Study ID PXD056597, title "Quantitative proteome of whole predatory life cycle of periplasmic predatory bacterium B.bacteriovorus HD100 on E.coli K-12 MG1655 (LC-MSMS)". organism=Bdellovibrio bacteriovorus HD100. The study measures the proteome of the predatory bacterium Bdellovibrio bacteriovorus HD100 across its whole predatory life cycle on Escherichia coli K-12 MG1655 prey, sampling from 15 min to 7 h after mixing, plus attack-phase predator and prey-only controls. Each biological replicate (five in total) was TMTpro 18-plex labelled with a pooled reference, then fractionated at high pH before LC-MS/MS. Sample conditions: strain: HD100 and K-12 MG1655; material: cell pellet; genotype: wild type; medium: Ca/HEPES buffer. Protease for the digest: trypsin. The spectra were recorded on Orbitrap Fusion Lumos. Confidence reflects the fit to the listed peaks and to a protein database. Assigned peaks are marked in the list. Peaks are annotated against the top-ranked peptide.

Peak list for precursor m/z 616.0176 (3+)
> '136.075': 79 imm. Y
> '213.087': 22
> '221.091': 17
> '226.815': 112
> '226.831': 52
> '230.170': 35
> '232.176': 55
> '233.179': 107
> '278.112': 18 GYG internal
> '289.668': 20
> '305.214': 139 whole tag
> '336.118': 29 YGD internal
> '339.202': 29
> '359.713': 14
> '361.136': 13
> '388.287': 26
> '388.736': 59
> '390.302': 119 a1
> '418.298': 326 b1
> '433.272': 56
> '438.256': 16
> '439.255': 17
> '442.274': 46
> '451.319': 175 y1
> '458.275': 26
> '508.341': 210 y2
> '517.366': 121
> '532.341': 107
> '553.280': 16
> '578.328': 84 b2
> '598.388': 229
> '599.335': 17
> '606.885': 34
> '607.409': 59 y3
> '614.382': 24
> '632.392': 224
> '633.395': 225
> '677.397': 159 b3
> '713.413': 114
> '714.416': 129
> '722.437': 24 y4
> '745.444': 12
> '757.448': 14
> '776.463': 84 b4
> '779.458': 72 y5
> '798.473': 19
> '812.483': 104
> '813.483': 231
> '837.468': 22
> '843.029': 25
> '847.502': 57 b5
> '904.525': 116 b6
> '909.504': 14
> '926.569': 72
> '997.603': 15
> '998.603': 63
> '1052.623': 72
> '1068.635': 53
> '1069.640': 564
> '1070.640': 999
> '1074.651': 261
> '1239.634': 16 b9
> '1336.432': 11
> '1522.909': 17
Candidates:
  [TMTpro]-IC[Carbamidomethyl]VVAGYGDVGK[TMTpro] [near certain]
PTMs: a TMTpro tag on the N-terminus, carbamidomethylation on C2 and a TMTpro tag on K12
Molecular formula: C70[13C]14H138N16[15N]4O23S
Neutral mass: 1845.031 Da
Stretches of unproven order: none